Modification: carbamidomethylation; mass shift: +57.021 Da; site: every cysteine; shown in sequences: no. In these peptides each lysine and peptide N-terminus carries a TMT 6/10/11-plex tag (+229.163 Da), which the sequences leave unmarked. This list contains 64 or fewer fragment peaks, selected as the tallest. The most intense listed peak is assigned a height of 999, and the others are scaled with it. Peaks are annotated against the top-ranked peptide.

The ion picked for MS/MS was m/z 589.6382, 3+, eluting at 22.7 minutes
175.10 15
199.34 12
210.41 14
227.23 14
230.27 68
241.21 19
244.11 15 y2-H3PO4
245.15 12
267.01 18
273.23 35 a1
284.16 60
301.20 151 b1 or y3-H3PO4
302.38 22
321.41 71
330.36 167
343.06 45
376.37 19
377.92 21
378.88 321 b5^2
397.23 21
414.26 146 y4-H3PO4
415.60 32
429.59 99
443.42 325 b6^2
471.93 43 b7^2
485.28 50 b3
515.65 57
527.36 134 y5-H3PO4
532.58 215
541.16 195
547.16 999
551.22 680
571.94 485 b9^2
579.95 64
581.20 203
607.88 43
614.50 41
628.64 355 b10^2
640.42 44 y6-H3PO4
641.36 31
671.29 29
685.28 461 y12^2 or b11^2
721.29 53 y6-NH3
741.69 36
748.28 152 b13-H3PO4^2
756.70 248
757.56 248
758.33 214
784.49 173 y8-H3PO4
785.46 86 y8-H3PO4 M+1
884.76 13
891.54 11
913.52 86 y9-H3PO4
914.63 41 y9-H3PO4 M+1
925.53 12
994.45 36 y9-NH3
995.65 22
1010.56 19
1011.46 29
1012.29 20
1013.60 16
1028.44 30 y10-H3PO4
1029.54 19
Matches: {"APSRDEGSLLLGS(ph)R": 0.99}
Modifications: phosphorylation on S13
Calculated mass: 1765.8927 Da
Precursor mass error: +0.1 ppm
Intensity explained: 43%
Bond coverage: 6 of 13
Protein's organism: Homo sapiens

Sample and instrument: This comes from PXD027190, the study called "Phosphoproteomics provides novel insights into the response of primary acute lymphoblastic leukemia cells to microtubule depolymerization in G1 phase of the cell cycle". Derived from Homo sapiens. Conditions of this sample: strain: ALL-5 primary acute lymphoblastic leukemia cells; material: cells (G1 phase, elutriated); health: acute lymphoblastic leukemia; medium: Iscove's Modified Dulbecco's Medium with supplements; extract: phosphopeptide enriched (TiO2 and Fe-NTA). enzyme=trypsin. Instrument of acquisition: Orbitrap Fusion Lumos. Expect fragment mass errors of up to 0.5 m/z.